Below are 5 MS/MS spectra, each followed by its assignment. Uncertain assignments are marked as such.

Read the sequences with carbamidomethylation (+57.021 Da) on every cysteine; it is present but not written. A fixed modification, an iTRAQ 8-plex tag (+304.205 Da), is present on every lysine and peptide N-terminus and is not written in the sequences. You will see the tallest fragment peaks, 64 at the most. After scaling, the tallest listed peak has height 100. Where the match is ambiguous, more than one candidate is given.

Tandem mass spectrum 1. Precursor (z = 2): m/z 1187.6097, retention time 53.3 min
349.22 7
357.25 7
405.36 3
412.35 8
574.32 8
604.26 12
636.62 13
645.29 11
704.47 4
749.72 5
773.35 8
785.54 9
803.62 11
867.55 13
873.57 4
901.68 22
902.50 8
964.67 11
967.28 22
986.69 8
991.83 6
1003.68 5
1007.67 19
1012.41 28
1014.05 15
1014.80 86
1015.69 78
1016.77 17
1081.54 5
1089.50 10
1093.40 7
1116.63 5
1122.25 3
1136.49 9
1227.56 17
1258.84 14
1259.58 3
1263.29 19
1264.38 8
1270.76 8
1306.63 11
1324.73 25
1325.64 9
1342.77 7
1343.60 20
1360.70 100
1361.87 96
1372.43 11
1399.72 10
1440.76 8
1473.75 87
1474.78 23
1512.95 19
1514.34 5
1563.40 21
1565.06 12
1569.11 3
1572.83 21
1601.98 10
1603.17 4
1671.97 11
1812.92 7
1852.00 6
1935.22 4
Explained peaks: 349.22 y(3), 773.35 y(7), 785.54 b(5)-17, 873.57 a(6), 901.68 b(6), 986.69 a(7), 1014.80 b(7), 1116.63 y(10), 1258.84 b(9), 1342.77 y(12)-18, 1343.60 y(12)-17, 1360.70 y(12), 1361.87 y(12) iso1, 1473.75 y(13), 1474.78 y(13) iso1, 1572.83 y(14), 1601.98 b(12), 1603.17 b(12) iso1, 1671.97 y(15) or b(13)-17, 1852.00 b(14)
Peptide call: GNVQVVIPFLTESYSSSQD
Match confidence: confident, 99%
Molecular formula: C98[13C]7H164N25[15N]O36
Bonds covered: 7 of 18
Protein: Ubiquitin-like modifier-activating enzyme 1 (Uba1, Q5U300)
Position in protein: 605-623

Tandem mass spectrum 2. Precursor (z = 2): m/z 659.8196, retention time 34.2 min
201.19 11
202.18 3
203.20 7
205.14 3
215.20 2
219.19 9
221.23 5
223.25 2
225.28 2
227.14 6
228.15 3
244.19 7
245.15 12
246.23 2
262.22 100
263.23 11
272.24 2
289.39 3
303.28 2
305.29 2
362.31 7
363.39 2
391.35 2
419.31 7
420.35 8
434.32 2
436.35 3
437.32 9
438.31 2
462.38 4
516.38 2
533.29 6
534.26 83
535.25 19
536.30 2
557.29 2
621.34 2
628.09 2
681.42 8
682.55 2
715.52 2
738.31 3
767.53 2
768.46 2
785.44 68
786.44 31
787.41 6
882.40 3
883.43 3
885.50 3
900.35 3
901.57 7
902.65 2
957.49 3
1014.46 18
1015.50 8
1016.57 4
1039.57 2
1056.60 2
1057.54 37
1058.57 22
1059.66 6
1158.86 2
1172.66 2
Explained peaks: 244.19 y(2)-18, 245.15 y(2)-17, 262.22 y(2), 362.31 b(1), 363.39 b(1) iso1, 391.35 a(2), 419.31 b(2), 516.38 b(3)-18, 534.26 b(3), 535.25 b(3) iso1, 681.42 b(4), 682.55 b(4) iso1, 738.31 b(5), 767.53 y(7)-18, 785.44 y(7), 786.44 y(7) iso1, 882.40 y(8)-18, 883.43 y(8)-17, 885.50 b(6), 900.35 y(8), 957.49 y(9), 1039.57 b(8)-18, 1057.54 b(8), 1058.57 b(8) iso1
Peptide call: GGN(deam)FGFGDSR
Match confidence: confident, 99%
Molecular formula: C50[13C]7H83N16[15N]O19
Bonds covered: 7 of 9
Protein: Heterogeneous nuclear ribonucleoproteins A2/B1 (Hnrnpa2b1, A7VJC2)
Position in protein: 204-213

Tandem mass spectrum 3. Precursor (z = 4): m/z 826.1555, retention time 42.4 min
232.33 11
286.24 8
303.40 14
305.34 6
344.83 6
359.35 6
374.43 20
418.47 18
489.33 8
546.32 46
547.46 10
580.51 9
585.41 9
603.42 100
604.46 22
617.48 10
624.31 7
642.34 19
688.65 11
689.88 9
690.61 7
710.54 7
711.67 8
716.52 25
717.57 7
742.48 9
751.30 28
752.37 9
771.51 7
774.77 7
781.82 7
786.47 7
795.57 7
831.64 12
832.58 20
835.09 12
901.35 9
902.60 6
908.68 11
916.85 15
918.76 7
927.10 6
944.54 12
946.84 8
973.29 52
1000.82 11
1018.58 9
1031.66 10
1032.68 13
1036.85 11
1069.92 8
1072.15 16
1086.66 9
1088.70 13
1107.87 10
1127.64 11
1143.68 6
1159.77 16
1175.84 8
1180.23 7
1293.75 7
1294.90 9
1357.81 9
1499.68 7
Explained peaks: 232.33 y(2), 286.24 y(3)-17, 303.40 y(3), 344.83 b(4)^2, 374.43 y(4), 418.47 b(1), 489.33 y(5), 546.32 y(6), 547.46 y(6) iso1, 580.51 b(8)^2, 585.41 y(7)-18, 603.42 y(7), 604.46 y(7) iso1, 617.48 b(3), 688.65 b(4), 716.52 y(8), 717.57 y(8) iso1, 751.30 b(12)^2, 831.64 y(9), 835.09 b(14)^2, 908.68 b(15)^2, 916.85 b(6), 944.54 y(10), 973.29 b(16)^2, 1031.66 y(11), 1036.85 y(22)^2, 1072.15 y(23)^2, 1088.70 y(12), 1107.87 b(19)^2, 1159.77 b(8), 1293.75 b(23)^2, 1357.81 y(15)
Peptide call: LQAALDNEAGGRPAM(ox)EPGN(deam)GSLDLGGDAAGR
Match confidence: leaning, 80%
Also possible: LQAALDNEAGGRP(ox)AMEPGN(deam)GSLDLGGDAAGR (doubtful, 5%); LQAALDNEAGGRPAMEP(ox)GN(deam)GSLDLGGDAAGR (doubtful, 5%)
These differ only in where the modification sits.
Protein: Heterogeneous nuclear ribonucleoprotein U (Hnrnpu, Q6IMY8)
Position in protein: 38-68

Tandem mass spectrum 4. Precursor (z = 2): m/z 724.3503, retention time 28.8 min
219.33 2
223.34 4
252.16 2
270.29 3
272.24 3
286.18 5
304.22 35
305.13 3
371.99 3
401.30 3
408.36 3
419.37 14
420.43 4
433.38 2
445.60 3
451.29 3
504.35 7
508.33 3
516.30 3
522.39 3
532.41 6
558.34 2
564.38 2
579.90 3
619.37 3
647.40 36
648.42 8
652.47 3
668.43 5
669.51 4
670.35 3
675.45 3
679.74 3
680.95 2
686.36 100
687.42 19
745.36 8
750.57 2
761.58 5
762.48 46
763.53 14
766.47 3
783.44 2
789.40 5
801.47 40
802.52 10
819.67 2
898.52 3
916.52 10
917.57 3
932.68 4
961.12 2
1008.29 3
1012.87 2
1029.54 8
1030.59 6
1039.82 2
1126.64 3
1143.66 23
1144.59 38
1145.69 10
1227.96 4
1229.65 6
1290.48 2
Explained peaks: 286.18 y(2)-18, 304.22 y(2), 419.37 b(1), 420.43 b(1) iso1, 504.35 a(2), 516.30 y(4), 532.41 b(2), 619.37 a(3), 647.40 b(3), 648.42 b(3) iso1, 668.43 y(6)-18, 686.36 y(6), 687.42 y(6) iso1, 745.36 b(4)-17, 762.48 b(4), 763.53 b(4) iso1, 783.44 y(7)-18, 801.47 y(7), 802.52 y(7) iso1, 898.52 y(8)-18, 916.52 y(8), 917.57 y(8) iso1, 932.68 b(6), 1029.54 y(9), 1126.64 b(8)-18, 1144.59 b(8), 1145.69 b(8) iso1
Peptide call: NLDDGIDD(-h2o)ER
Match confidence: fairly confident, 85%
Also possible: NLDDGID(-h2o)DER (doubtful, 5%)
These differ only in where the modification sits.
Molecular formula: C52[13C]7H94N17[15N]O24
Bonds covered: 6 of 9

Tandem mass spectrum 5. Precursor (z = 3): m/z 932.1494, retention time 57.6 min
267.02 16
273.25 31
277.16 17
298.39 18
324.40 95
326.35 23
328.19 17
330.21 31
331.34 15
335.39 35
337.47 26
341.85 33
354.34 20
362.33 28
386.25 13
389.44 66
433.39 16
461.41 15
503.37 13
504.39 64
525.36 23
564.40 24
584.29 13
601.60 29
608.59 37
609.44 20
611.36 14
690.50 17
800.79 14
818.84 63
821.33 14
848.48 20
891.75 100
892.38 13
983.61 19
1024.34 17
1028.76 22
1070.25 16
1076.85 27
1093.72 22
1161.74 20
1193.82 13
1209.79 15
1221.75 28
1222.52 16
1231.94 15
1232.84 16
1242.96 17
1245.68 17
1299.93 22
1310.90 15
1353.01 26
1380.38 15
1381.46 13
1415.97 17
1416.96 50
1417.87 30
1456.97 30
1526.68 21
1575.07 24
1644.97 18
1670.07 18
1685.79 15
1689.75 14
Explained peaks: 362.33 b(1), 389.44 y(3), 433.39 a(2), 461.41 b(2), 504.39 y(4), 608.59 b(3), 609.44 b(3) iso1, 611.36 y(10)^2, 690.50 y(6), 818.84 b(5), 1076.85 b(7)-18, 1221.75 y(10), 1232.84 b(8)-18, 1310.90 b(20)^2, 1415.97 y(12)
Peptide call: GVFPLLYREPPEAIW(diox)ADDVDR
Match confidence: leaning, 80%

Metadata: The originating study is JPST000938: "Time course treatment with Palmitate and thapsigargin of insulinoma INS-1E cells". The sample was taken from Rattus rattus. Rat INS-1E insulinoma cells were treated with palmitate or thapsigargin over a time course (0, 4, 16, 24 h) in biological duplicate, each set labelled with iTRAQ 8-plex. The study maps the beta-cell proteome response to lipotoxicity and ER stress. The digestion used trypsin. The peptide ions were fragmented by CID; the mass spectrometer was LTQ Orbitrap Velos. The fragment scans are low resolution (about ±0.5 m/z).